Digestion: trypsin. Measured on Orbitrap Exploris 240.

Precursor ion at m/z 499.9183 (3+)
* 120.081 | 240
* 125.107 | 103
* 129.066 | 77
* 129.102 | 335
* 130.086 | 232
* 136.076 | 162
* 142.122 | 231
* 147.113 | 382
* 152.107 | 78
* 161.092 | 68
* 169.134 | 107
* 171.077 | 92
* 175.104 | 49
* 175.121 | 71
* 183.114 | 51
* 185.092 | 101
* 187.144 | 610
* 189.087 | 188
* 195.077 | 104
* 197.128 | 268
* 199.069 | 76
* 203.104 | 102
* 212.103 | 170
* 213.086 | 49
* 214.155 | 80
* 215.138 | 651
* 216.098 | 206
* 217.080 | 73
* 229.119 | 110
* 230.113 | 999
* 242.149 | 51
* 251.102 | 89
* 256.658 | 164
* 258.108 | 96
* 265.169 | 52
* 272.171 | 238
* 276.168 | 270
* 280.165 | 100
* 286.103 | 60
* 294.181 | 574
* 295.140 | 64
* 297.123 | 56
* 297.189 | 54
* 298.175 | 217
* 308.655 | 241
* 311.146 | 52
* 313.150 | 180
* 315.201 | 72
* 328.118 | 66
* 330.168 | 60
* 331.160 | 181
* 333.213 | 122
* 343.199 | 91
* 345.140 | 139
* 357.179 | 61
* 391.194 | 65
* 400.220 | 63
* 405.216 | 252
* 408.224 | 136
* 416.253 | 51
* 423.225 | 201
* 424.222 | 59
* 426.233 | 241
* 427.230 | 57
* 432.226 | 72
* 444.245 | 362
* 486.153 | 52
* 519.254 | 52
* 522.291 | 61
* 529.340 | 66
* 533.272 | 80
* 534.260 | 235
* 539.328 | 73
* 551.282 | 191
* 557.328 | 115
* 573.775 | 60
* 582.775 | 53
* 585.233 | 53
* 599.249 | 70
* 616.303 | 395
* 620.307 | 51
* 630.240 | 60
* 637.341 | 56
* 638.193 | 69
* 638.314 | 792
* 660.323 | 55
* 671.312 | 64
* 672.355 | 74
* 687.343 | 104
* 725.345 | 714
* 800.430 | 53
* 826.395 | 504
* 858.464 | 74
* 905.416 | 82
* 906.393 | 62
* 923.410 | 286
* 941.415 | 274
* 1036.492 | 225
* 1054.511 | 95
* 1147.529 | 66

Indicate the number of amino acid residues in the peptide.
The peptide has 13 residues.

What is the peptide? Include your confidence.
LTTQIN[Deamidated]TSSQEFK
Chance of being right: 99%

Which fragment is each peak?
120.081 immonium F | 129.102 y1-H2O | 130.086 y1-NH3 | 147.113 y1 | 161.092 internal TS-CO | 171.077 internal TS-H2O | 185.092 internal TT-H2O | 187.144 a2 | 189.087 internal TS | 197.128 b2-H2O | 203.104 internal TT | 212.103 internal TQ-H2O | 214.155 internal QI-CO | 215.138 b2 | 216.098 internal SQ | 217.080 internal N[Deamidated]T | 229.119 internal IN[Deamidated] | 230.113 internal TQ | 242.149 internal QI | 258.108 internal QE | 294.181 y2 | 298.175 b3-H2O | 311.146 y5-NH3²⁺ | 313.150 internal TTQ-H2O | 330.168 internal IN[Deamidated]T | 331.160 internal TTQ | 343.199 internal TQI | 345.140 internal SQE | 357.179 internal QIN[Deamidated] | 405.216 y3-H2O | 416.253 a4 | 423.225 y3 | 426.233 b4-H2O | 444.245 b4 | 533.272 y4-H2O | 534.260 y4-NH3 | 551.282 y4 | 557.328 b5 | 582.775 y10-H2O²⁺ | 620.307 y5-H2O | 638.314 y5 | 672.355 b6 | 725.345 y6 | 826.395 y7 | 923.410 y8-H2O | 941.415 y8 | 1036.492 y9-H2O | 1054.511 y9

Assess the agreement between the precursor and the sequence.
Error -1.9 ppm vs. calculated m/z 499.9192.

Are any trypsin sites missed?
No.

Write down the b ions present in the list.
b2, b4, b5 and b6.

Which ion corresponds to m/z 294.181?
At m/z 294.181: y2, corresponding to the last 2 residues (FK), charge 1+.